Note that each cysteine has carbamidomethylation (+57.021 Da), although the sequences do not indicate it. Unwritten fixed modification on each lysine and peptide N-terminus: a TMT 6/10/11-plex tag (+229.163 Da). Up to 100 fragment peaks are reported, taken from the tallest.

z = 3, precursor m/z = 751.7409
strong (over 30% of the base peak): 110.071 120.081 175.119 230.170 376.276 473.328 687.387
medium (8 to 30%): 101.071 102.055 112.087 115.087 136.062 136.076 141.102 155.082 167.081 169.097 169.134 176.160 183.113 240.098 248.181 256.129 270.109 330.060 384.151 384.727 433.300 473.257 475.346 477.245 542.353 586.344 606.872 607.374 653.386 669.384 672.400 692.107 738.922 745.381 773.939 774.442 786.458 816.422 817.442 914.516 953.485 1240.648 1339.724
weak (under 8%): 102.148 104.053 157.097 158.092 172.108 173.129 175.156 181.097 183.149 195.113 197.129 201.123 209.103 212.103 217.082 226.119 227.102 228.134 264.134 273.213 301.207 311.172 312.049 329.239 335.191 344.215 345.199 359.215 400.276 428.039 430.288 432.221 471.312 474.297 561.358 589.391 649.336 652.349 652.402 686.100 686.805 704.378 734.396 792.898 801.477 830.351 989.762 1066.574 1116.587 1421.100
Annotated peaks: 175.119 is y_1, 432.221 is y_3, 745.381 is y_6, 816.422 is y_7, 953.485 is y_8, 477.245 is y_8(2+), 1066.574 is y_9, 344.215 is b_1, 473.257 is b_2, 586.344 is b_3, 687.387 is b_4, 786.458 is b_5, 914.516 is b_6, 158.092 is y_1-NH3, 669.384 is b_4-H2O, 101.071 is imm. Q, 102.055 is imm. E, 110.071 is imm. H, 112.087 is imm. R-NH3, 230.170 is whole tag
Proposed sequence: NELTVQVSSLHAALEQER
Conf.: 99%
Modified residues: only the fixed ones
Chemical formula: C93[13C]4H162N27[15N]O33
Calculated monoisotopic mass: 2252.1964 Da
Precursor error: +2.0 ppm
Bonds covered: 12 of 17
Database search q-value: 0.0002
Protein: G kinase-anchoring protein 1 (Gkap1, Q5XIG5)
Location: 320-337
Species: Rattus norvegicus

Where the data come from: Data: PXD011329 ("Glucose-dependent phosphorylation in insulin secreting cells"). In terms of species, the sample is from Rattus norvegicus. Proteins were cut into peptides with trypsin. Spectra from LTQ Orbitrap Elite.